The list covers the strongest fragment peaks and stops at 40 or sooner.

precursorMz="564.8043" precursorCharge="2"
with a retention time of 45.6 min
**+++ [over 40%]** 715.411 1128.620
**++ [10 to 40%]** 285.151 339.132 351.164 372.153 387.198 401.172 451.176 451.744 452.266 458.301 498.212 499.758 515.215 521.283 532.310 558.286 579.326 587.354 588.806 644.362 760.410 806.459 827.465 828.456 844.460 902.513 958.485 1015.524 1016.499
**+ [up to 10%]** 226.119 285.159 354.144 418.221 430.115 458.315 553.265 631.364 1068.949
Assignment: IGGGEAGEALVR
Match confidence: 0.99
Calculated monoisotopic mass: 1127.5935 Da; Precursor mass error: +0.5 ppm; Share of listed intensity explained: 36%; Bond coverage: 7 of 11; Organism: Caulobacter vibrioides; Peptide ends: one end was not made by the enzyme; Residues whose order the peaks leave open: A9-R12
Ion assignments: b4 285.16; y4 458.32; y11-NH3 2+ 499.76; y5 587.35; y6 644.36; y7 715.41; y8 844.46; y10 958.49; y11 1015.52

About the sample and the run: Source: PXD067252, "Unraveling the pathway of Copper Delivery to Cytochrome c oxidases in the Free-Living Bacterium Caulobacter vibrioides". The sample material stems from Caulobacter vibrioides NA1000. Recorded for this sample: strain: NA1000; material: whole cells. The proteins underwent trypsin digestion. Spectra were acquired on timsTOF Pro.